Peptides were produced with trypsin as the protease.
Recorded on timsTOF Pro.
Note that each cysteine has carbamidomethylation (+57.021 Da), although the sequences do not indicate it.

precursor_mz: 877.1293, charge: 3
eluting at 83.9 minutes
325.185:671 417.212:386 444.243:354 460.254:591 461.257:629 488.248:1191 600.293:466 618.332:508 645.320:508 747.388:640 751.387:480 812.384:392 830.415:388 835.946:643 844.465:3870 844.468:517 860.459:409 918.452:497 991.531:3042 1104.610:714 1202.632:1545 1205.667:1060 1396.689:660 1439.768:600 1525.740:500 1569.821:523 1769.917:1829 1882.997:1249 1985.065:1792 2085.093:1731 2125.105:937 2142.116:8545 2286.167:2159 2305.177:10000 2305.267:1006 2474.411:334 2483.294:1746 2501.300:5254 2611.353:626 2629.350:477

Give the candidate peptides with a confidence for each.
AGPVYGTTITTQSFTIFPFRPEAK
Confidence: 0.99

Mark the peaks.
325.19 = b4, 417.21 = int GPVY, 444.24 = y4, 460.25 = a5, 488.25 = b5, 844.47 = y7, 860.46 = b9, 991.53 = y8, 1104.61 = y9, 1202.63 = y21++, 1205.67 = y10, 1439.77 = y12, 1525.74 = b15, 1769.92 = y15, 1883.00 = y16, 2085.09 = y18, 2125.11 = y19-NH3, 2142.12 = y19, 2305.18 = y20, 2501.30 = y22, 2629.35 = prec

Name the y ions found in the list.
y4, y7, y8, y9, y10, y12, y15, y16, y18, y19, y20, y21 and y22.

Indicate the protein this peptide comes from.
Vitellogenin domain-containing protein (A0A8C7PGS0, Oncorhynchus mykiss), residues 1440 to 1463; the same sequence is also encoded elsewhere (other genes: 8).